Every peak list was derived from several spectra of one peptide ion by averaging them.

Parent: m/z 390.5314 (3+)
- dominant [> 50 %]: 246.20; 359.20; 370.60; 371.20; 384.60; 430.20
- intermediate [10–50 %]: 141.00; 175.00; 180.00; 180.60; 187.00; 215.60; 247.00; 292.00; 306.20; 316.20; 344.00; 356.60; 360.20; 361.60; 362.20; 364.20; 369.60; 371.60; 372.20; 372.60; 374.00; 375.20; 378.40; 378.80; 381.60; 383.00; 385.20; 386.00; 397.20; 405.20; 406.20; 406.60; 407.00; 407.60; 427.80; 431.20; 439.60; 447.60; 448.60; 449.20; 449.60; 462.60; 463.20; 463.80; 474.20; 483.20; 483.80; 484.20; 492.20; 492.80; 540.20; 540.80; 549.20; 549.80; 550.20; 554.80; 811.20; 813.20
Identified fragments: y(1) at 175.00, y(2) at 246.20, y(3) at 359.20, y(4) at 430.20, b(4) at 483.20, b(5)^2+ at 306.20, b(6)^2+ at 370.60, b(7) at 811.20, b(7)^2+ at 406.20, b(8)^2+ at 462.60, parent-H2O^3+ at 384.60, y(3) 13C at 360.20, y(4) 13C at 431.20
Top hit: E(pyro)EELQEALAR
Match probability: 99%
Modified residues: cyclisation to pyroglutamate on E1 | Calculated mass: 1168.5724 Da | Explained intensity: 41% | Residues the ladder does not order: E1-L4

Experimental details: The sample derives from Danio rerio. Peptides were fragmented with CID. The fragment scans are low resolution (about ±0.5 m/z).